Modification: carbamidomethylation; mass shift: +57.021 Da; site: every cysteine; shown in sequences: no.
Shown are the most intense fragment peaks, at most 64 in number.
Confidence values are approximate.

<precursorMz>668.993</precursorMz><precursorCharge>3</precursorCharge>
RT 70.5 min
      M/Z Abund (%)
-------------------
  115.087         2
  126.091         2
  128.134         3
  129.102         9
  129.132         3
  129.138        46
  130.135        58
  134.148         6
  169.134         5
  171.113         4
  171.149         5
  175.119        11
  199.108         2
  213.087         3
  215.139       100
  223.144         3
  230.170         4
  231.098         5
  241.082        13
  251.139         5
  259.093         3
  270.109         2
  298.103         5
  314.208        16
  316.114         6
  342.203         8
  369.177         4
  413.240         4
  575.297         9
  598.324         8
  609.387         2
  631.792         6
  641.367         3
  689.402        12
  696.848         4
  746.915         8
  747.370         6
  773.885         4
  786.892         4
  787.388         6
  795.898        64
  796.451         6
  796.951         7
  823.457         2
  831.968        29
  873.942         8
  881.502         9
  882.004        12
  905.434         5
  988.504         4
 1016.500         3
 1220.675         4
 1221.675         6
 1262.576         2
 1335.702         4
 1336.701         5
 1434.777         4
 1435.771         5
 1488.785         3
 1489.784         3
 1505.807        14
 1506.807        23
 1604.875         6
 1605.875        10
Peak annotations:
y1	175.12
y5	575.30
y8	905.43
y11++	696.85
y12++	747.37
y13++	795.90
y15++	873.94
b2	259.09
b3	316.11
y10-NH3	1262.58
y10-NH3++	631.79
y13-H2O++	786.89
y13-NH3++	787.39
b2-H2O	241.08
b3-H2O	298.10
a2	231.10
First choice: EEGVPTLW[Dioxidation]RGCIPTMAR, 85%; else something else, 15%
Mods: dioxidation on W8
Matched intensity: 24%
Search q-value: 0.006
Precursor neutral mass: 2003.957 Da

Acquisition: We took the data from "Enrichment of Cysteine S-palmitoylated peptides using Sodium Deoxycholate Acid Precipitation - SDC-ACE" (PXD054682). The study's record names Acyrthosiphon pisum and Mus musculus. Digestion: trypsin. The data were collected using HCD fragmentation.